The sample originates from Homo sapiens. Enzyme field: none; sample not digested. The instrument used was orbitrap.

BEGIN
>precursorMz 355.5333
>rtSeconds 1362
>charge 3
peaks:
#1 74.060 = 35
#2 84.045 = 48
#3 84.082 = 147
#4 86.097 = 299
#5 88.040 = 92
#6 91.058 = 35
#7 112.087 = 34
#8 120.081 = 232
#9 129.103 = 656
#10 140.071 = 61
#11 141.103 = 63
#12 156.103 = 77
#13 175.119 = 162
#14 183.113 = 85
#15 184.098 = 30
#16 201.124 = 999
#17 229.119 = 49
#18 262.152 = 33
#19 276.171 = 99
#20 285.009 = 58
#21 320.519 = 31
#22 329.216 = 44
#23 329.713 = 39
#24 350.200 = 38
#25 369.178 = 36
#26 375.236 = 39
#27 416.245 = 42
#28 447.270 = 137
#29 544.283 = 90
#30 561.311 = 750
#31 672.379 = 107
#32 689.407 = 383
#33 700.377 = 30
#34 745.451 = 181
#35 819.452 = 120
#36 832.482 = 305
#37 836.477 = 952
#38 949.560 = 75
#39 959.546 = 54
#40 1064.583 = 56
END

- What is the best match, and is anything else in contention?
  DIFKNGSKR (0.99)

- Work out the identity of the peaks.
  imm(K-NH3) at 84.082; imm(L/I) at 86.097; a1 at 88.040; imm(R-NH3) at 112.087; imm(F) at 120.081; y1 at 175.119; a2 at 201.124; b2 at 229.119; int FK at 276.171; y4 at 447.270; y5-NH3 at 544.283; y5 at 561.311; y6-NH3 at 672.379; y6 at 689.407; y7-NH3 at 819.452; y7 at 836.477; y8 at 949.560; precursor at 1064.583

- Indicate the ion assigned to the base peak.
  What appears at m/z 201.124 is a2, namely the first 2 residues (DI), charge 1+, minus CO.

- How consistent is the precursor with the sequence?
  That is an error of +0.6 ppm, since the calculated m/z is 355.5331.